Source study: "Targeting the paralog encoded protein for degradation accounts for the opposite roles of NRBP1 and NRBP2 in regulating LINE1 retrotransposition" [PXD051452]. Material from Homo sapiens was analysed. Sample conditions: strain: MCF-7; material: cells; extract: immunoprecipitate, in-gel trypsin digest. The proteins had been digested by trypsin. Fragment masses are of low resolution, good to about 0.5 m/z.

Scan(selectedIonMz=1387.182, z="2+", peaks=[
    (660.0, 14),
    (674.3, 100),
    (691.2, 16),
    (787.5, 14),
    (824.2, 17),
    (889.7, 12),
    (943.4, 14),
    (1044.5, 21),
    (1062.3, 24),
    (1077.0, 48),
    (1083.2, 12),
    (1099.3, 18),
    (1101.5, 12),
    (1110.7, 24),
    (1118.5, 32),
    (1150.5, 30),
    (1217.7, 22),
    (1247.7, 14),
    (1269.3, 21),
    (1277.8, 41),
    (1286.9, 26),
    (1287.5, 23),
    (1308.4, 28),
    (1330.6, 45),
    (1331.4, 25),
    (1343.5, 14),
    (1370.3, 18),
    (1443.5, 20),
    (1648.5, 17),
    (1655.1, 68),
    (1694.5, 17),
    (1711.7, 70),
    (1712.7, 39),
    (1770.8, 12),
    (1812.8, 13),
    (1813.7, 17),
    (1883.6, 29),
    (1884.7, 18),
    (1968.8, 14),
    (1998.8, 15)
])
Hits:
1. SIW[+15.9949]AFGPDATGPNILVDDTLPSEVDK, likely
Neutral mass: 2772.349 Da
Peak annotations:
ion	m/z
y6	674.3
y7	787.5
b9-H2O	943.4
b10-H2O	1044.5
b10	1062.3
y21^2+	1077.0
b11-H2O or y10-NH3	1101.5
y10	1118.5
y22^2+	1150.5
y11	1217.7
y24^2+	1286.9
y12 or b13	1330.6
y25^2+	1343.5
b14 or y13	1443.5
y15	1655.1
y16	1711.7
y16 M+1	1712.7
b17	1770.8
y17	1812.8
y17 M+1	1813.7
b19-H2O	1968.8
y19	1998.8